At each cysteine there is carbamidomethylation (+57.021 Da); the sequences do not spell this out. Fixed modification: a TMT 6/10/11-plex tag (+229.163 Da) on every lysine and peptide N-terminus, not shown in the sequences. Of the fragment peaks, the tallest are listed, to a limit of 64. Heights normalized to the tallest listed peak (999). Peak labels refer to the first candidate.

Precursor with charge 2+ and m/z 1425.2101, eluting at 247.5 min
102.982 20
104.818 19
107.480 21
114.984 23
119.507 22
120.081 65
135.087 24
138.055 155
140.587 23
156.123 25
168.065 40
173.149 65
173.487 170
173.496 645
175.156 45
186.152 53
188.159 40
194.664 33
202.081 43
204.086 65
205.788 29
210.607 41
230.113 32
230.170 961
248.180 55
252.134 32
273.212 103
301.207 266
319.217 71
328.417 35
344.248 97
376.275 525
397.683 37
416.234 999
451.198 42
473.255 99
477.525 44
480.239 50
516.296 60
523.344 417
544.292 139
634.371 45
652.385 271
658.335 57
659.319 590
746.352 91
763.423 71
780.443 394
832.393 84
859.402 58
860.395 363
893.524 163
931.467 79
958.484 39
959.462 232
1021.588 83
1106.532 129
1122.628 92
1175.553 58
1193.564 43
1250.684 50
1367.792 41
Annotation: y1 +K (376.28), y2 +F (523.34), y3 +E (652.39), y4 +Q (780.44), y5 +I (893.52), y6 +Q (1021.59), y7 +T (1122.63), y8 +Q (1250.68), b1 +A (301.21), b2 +D (416.23), b3 +G (473.26), b4 +A (544.29), b5 +N (658.34), b7 +SN (859.40), b8 +V (958.48), y3-H2O (634.37), y4-NH3 (763.42), b10-NH3 (1175.55), a1 (273.21), a4 (516.30), int(NS) (202.08), int(QT) (230.11), Imm-F (120.08), tag ion (230.17)
Best candidate: ADGANSNVFSMFEQTQIQEFK
Est. probability: 0.99
Mods: only the fixed ones | Molecular formula: C120[13C]8H195N29[15N]2O40S | Mass error: -1.8 ppm | Explained intensity: 58% | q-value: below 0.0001 | Source protein: MYL2 (MYL2, Q8MHY0) | Protein's organism: Sus scrofa

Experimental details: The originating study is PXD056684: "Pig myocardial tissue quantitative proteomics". Sample origin: Sus scrofa domesticus. Sample conditions: strain: Large White; material: myocardial tissue. The sample was digested using trypsin. MS2 spectra: HCD, acquired on Orbitrap Fusion.